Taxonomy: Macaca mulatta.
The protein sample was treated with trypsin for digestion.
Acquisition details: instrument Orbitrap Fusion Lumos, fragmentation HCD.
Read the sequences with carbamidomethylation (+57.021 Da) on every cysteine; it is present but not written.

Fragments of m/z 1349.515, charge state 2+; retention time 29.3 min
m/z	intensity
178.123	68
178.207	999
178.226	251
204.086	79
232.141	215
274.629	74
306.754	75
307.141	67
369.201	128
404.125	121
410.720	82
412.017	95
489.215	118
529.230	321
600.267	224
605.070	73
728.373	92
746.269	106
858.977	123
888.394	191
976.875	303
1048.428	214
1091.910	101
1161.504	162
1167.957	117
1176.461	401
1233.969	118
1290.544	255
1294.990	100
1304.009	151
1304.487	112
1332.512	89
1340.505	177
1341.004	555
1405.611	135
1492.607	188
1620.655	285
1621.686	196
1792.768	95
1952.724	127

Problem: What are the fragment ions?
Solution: y2 +GR at 232.14, y3 +H at 369.20, y4 +C at 529.23, y5 +A at 600.27, y6 +K at 728.37, y7 +C at 888.39, y8 +C at 1048.43, y9 +L at 1161.50, y10 +E at 1290.54, y12 +SD at 1492.61, y13 +Q at 1620.66, y16 +CGD at 1952.72, y16++ at 976.88, y20++ at 1176.46, b4 at 404.13, b7 +IND at 746.27, b21++ at 1233.97, y20-NH3++ at 1167.96, parent-H2O++ at 1340.51, parent-NH3++ at 1341.00

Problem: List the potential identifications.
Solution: ACDGINDCGDQSDELCCKACHGR
Estimated confidence: very high
Other possibilities: none close

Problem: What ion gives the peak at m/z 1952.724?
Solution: What appears at m/z 1952.724 is y16, namely the last 16 residues (CGDQSDELCCKACHGR), charge 1+.

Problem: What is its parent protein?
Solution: Group XIIA secretory phospholipase A2 (CFI, F7HTT9), residues 239 to 261; it is shared, with other genes numbering 1.